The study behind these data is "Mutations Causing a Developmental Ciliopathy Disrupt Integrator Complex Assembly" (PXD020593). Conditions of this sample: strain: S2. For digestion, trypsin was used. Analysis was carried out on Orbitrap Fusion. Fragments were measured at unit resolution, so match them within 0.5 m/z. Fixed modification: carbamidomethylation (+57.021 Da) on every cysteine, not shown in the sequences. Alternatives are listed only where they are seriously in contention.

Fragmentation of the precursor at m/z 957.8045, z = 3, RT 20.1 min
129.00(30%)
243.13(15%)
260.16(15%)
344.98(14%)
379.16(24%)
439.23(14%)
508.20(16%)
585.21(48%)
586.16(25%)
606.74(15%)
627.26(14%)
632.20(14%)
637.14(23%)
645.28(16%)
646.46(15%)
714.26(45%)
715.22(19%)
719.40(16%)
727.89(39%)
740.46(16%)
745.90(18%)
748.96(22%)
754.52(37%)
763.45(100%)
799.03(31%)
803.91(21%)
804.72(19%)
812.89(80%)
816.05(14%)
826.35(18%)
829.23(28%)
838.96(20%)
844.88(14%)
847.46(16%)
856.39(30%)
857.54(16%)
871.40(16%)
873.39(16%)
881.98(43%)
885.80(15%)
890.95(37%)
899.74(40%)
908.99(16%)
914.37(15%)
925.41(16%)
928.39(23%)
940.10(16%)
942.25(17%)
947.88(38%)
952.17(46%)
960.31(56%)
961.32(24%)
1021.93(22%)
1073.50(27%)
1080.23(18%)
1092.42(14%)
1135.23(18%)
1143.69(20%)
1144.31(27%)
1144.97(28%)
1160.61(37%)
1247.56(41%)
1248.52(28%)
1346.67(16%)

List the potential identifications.
KLHEESEKETNEAVSSIMDEPEVIK - confident, 99%

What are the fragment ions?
{"b13^2": 763.45, "b14^2": 812.89, "y8": 960.31, "y5": 585.21, "y6": 714.26, "y11": 1247.56, "b16^2": 899.74, "b12^2": 727.89, "b17-H2O^2 or b17-NH3^2": 947.88, "b16-H2O^2": 890.95, "y10": 1160.61, "y1-H2O": 129.00, "b15^2": 856.39, "y11 iso1": 1248.52, "y7": 829.23, "b20^2": 1144.31, "y9": 1073.50, "y5 iso1": 586.16, "b3": 379.16, "y8 iso1": 961.32, "b5": 637.14, "b18^2": 1021.93, "b14-H2O^2": 803.91, "y6 iso1": 715.22, "y20^3": 745.90, "b15-H2O^2": 847.46, "y12": 1346.67, "b4": 508.20, "b10^2": 606.74, "y2": 260.16, "b9-H2O": 1092.42}

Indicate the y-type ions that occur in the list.
y2, y5, y6, y7, y8, y9, y10, y11, y12 and y20.

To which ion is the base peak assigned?
The ion observed at m/z 763.45 is b13^2. It represents the first 13 residues (KLHEESEKETNEA), charge 2+.